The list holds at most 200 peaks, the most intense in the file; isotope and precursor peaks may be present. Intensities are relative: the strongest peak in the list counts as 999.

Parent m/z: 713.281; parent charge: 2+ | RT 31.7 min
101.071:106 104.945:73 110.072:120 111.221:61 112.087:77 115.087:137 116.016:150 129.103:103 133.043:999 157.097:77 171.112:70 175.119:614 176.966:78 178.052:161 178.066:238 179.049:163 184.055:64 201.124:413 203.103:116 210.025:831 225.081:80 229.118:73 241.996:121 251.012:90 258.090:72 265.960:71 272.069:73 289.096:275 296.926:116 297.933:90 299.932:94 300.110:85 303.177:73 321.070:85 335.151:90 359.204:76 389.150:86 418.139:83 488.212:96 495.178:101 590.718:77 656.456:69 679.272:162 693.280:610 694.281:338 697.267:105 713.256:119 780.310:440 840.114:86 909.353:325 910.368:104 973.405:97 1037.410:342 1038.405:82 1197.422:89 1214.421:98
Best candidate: DLC[Carbamidomethyl]QETC[Carbamidomethyl]C[Carbamidomethyl]RPS
Certainty: 0.99
Chemical formula: C53H88N18O22S3
Intensity explained: 36%
Bonds covered: 7 of 10
Specificity: one end was not made by the enzyme
Residues whose order the peaks leave open: D1-L2, P10-S11
Annotated peaks:
* 101.071 = immonium Q
* 112.087 = immonium R-NH3
* 133.043 = immonium C(cam)
* 201.124 = a2
* 203.103 = y2
* 229.118 = b2
* 359.204 = y3
* 389.150 = b3
* 418.139 = internal C[Carbamidomethyl]QE
* 590.718 = y9-NH3^2
* 679.272 = y5
* 780.310 = y6
* 909.353 = y7
* 1037.410 = y8
* 1038.405 = y8 isotope

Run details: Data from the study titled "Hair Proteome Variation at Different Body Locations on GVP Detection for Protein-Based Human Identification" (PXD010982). The sample under study is from Homo sapiens. Experimental condition: material: hair. Protease used: trypsin. The instrument in this experiment was Q Exactive; ions were fragmented by HCD.